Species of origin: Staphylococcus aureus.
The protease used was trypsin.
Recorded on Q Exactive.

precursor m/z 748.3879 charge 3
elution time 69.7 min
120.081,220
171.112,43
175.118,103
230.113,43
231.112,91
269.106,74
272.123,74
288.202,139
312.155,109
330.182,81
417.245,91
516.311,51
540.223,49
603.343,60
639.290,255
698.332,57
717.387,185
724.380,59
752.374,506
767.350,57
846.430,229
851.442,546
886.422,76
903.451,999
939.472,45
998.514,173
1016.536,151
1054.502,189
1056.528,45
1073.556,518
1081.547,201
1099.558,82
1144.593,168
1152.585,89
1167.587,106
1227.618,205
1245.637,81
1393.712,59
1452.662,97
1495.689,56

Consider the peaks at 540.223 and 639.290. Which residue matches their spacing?
Taking the difference yields 99.067, in agreement with valine (V), residue mass 99.068.

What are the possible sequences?
MHGVDVIVFTAGIGENSVEIR (confident)

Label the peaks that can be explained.
Imm-F 120.08
int. GI 171.11
y1 175.12
int. TAG 230.11
b2 269.11
int. GVD 272.12
y2 288.20
y3 417.25
y4 516.31
b5 540.22
y5 603.34
b6 639.29
y6 717.39
a7 724.38
b7 752.37
y7 846.43
b8 851.44
y8-NH3 886.42
y8 903.45
b9 998.51
y9 1016.54
y10-NH3 1056.53
y10 1073.56
b10-H2O 1081.55
b10 1099.56
y11 1144.59
b11-H2O 1152.59
b12 1227.62
y12 1245.64

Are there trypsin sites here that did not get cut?
Count: 0.

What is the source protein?
Acetate kinase (ackA, Q931P6), residues 319 to 339.

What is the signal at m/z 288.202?
m/z 288.202 is identified as y2, representing the last 2 residues (IR), charge 1+.